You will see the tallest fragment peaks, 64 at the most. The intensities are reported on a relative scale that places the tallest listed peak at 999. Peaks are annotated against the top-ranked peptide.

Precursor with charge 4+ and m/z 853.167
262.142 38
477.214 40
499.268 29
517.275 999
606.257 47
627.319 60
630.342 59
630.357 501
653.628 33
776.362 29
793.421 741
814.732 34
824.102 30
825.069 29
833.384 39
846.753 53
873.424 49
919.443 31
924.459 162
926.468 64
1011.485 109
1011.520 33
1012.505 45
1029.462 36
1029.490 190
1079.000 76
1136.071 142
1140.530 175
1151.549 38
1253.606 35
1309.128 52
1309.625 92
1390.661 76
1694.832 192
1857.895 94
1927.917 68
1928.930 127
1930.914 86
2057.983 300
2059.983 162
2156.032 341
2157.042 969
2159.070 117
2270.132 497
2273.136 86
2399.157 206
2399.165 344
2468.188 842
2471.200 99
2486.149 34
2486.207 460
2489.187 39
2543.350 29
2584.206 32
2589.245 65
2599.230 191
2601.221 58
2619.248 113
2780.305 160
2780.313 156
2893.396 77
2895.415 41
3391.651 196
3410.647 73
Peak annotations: 517.275 [y5]; 630.357 [y6 +L]; 793.421 [y7 +Y]; 924.459 [y8 +M]; 1011.485 [y9 +S]; 1140.530 [y10 +E]; 1253.606 [y11 +L]; 627.319 [y11++]; 2156.032 [y19]; 1694.832 [b14]; 1857.895 [b15 +Y]; 1928.930 [b16 +A]; 2057.983 [b17 +E]; 1029.490 [b17++]; 2157.042 [b18 +V]; 2270.132 [b19 +L]; 2399.165 [b20 +E]; 2486.207 [b21 +S]; 1309.128 [b22++ +M]; 2780.305 [b23 +Y]; 1390.661 [b23++]; 2893.396 [b24 +L]; 499.268 [y5-H2O]; 1151.549 [y20-NH3++]; 2468.188 [b21-H2O]; 2599.230 [b22-H2O]; 1309.625 [b22++ M+1]
Ranking:
  VPLHWNTSRYPDVEYAEVLESMYLPASSR [90%]
Elemental formula: C154H229N39O47S
Intensity explained: 75%
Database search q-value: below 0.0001
Source protein: Gliding motility lipoprotein GldK (gldK, A0A3M7L8S6)
Taxon: Chryseobacterium nematophagum
Neutral mass: 3408.639 Da
Residues whose order the peaks leave open: V1-Y10, P11-E14, P25-R29

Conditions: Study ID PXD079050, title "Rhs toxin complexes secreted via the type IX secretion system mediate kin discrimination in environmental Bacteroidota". In terms of species, the sample is from Chryseobacterium nematophagum. Sample conditions: material: culture supernatant (secreted proteins); genotype: wild type; time: overnight culture; extract: TCA precipitation. The digest was prepared with trypsin. MS instrument: timsTOF HT.